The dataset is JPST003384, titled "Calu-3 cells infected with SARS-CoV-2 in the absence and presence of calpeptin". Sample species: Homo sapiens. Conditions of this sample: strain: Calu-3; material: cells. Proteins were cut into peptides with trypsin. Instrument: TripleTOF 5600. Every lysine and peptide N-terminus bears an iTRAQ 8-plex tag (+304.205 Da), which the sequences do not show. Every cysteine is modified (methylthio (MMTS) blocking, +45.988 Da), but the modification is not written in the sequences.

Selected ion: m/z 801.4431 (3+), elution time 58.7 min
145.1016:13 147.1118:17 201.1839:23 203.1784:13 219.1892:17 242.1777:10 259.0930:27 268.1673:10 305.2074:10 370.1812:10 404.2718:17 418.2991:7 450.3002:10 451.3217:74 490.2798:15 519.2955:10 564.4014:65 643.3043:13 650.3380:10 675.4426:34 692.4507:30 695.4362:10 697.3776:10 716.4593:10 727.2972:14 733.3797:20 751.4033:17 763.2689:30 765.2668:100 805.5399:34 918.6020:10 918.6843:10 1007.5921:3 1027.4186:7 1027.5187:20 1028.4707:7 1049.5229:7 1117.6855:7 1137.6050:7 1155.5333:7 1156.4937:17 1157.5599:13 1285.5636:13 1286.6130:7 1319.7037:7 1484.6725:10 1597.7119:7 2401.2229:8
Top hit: VDMTFEEEAQLLQLK
Conf.: very high
Monoisotopic mass: 2401.3024 Da; Error: +2.1 ppm; Share of listed intensity explained: 37%; Backbone bonds with an ion: 8 of 14; Stretches of unproven order: V1-M3, F5-E6, E7-Q10
Identified fragments:
* 451.3217 = y1 +K
* 564.4014 = y2 +L
* 692.4507 = y3 +Q
* 805.5399 = y4 +L
* 650.3380 = b3 +VDM
* 751.4033 = b4 +T
* 1027.5187 = b6 +FE
* 1484.6725 = b10
* 675.4426 = y3-NH3
* 733.3797 = b4-H2O